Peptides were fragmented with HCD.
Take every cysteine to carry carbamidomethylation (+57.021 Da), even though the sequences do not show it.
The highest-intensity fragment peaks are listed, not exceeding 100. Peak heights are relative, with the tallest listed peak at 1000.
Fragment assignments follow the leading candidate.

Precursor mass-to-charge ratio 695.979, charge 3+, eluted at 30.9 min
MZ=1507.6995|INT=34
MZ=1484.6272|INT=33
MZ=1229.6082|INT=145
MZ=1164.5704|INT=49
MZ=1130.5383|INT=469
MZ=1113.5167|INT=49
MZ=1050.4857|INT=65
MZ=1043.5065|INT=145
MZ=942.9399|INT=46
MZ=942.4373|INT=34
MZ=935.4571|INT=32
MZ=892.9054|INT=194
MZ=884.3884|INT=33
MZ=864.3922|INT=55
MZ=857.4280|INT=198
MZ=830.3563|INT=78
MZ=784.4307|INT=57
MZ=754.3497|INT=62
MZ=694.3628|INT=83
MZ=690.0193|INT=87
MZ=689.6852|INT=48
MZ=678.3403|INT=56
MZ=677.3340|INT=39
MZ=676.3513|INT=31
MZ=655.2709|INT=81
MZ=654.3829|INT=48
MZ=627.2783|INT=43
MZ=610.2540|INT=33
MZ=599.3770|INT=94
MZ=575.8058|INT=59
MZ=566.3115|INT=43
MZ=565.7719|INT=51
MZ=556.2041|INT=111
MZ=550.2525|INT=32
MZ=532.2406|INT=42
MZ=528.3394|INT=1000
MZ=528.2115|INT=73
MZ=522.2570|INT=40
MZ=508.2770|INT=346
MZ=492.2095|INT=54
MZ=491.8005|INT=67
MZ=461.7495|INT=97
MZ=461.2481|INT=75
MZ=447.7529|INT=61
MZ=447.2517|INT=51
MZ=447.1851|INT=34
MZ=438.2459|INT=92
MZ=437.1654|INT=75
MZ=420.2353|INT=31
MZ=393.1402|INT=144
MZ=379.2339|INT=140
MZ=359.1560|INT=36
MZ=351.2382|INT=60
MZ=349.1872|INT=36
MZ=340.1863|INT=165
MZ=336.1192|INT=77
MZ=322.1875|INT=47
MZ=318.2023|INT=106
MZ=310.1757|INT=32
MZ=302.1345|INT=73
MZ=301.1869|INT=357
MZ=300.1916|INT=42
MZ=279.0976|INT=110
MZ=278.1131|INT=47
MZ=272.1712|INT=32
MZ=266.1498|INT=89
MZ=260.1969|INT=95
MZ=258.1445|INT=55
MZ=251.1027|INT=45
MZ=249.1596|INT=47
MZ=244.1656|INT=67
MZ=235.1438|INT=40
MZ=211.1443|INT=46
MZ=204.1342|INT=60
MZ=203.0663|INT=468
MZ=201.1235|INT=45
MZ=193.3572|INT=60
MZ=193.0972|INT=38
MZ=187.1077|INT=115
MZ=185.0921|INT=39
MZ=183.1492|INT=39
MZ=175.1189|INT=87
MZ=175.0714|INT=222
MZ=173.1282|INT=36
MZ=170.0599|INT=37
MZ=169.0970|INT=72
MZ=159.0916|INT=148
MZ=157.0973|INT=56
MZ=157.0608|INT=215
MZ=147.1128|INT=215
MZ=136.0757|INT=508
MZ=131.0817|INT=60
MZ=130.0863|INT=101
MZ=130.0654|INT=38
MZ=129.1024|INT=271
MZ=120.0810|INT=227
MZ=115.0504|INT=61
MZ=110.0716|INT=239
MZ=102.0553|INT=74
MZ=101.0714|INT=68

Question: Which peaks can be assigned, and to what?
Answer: Q immonium = 101.0714 | H immonium = 110.0716 | internal GG = 115.0504 | y1-H2O = 129.1024 | y1-NH3 = 130.0863 | Y immonium = 136.0757 | y1 = 147.1128 | internal VG = 157.0973 | W immonium = 159.0916 | a2 = 175.0714 | y2-NH3 = 187.1077 | b2 = 203.0663 | y2 = 204.1342 | internal YN[+0.9840]-CO = 251.1027 | internal GGY = 278.1131 | internal YN[+0.9840] = 279.0976 | y3 = 301.1869 | b3 = 302.1345 | internal GYN[+0.9840] = 336.1192 | b4 = 359.1560 | internal GGYN[+0.9840] = 393.1402 | y4-H2O = 420.2353 | y4 = 438.2459 | y8++ = 522.2570 | y9++ = 565.7719 | y6-NH3 = 677.3340 | y6 = 694.3628 | y12++ = 754.3497 | y7 = 857.4280 | y14++ = 864.3922 | y15++ = 892.9054 | y16++ = 942.4373 | y16++ iso1 = 942.9399 | y8 = 1043.5065 | y9-NH3 = 1113.5167 | y9 = 1130.5383 | y10 = 1229.6082 | y12 = 1507.6995

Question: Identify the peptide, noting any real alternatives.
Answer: SDVGGYN[+0.9840]YVSWYQQHPGK
Est. probability: 99%

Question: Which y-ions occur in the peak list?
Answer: y1, y2, y3, y4, y6, y7, y8, y9, y10, y12, y14, y15 and y16.

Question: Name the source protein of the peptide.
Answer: Immunoglobulin lambda variable 2-8 (IGLV2-8, P01709), residues 46 to 63 (other genes whose proteins hold it: 2).

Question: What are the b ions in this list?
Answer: b2, b3 and b4.

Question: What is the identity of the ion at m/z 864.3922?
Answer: m/z 864.3922: y14++, the last 14 residues (GYNYVSWYQQHPGK), charge 2+.